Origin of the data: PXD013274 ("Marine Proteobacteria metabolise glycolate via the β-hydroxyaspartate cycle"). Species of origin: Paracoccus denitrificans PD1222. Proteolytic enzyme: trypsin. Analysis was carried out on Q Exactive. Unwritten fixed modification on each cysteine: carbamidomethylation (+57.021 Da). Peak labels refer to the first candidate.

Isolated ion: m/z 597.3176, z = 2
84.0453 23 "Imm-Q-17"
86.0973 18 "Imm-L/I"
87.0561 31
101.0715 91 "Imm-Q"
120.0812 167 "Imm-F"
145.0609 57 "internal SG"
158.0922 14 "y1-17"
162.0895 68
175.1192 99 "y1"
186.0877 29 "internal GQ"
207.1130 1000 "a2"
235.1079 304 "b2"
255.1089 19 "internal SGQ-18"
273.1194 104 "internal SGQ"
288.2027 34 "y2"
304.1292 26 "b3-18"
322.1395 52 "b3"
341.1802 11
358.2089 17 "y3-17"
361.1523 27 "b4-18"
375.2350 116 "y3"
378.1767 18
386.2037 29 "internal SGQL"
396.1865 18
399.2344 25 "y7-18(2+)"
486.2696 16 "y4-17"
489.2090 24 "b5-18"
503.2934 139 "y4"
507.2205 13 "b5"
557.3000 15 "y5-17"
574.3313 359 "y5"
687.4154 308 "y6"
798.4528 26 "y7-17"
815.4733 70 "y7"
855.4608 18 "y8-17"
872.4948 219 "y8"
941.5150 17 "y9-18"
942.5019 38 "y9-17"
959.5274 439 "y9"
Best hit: SFSGQLAQSLR, probability 99%
Molecular formula: C51H84N16O17 | Share of listed intensity explained: 96% | Backbone bonds with an ion: 9 of 10 | Protein match: Bifunctional purine biosynthesis protein PurH (purH, A1B5K8) | Location: 208-218 | Organism: Paracoccus denitrificans | Neutral mass: 1192.621 Da